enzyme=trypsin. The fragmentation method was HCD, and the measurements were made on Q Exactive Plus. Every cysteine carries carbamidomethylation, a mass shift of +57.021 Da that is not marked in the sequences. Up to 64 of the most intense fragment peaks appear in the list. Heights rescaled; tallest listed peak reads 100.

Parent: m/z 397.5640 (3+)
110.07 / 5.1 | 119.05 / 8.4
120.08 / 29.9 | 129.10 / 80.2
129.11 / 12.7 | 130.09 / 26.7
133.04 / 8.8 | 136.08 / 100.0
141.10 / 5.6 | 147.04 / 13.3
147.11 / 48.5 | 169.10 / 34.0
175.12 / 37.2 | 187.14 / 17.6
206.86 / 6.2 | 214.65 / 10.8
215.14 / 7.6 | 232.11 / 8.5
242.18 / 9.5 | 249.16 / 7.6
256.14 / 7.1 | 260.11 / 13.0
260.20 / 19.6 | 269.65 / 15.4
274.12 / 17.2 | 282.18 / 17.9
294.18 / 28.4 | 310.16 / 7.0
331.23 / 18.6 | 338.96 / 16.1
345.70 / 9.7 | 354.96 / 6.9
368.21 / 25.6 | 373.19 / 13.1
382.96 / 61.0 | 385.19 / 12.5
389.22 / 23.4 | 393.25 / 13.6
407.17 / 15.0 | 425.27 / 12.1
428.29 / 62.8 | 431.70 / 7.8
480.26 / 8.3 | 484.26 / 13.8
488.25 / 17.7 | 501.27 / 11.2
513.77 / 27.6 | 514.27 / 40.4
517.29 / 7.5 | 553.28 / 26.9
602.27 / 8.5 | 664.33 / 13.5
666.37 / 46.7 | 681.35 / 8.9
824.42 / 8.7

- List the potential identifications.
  {"KKEDYVPALK": "99%"}

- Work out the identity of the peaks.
  y1+ = 147.11, y2+ = 260.20, y3+ = 331.23, y4+ = 428.29, y4++ = 214.65, b2++ = 129.10, b4+ = 501.27, b5+ = 664.33, y1-NH3+ = 130.09, y2-H2O+ = 242.18, int PAL = 282.18, immonium Y = 136.08

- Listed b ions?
  b2, b4 and b5.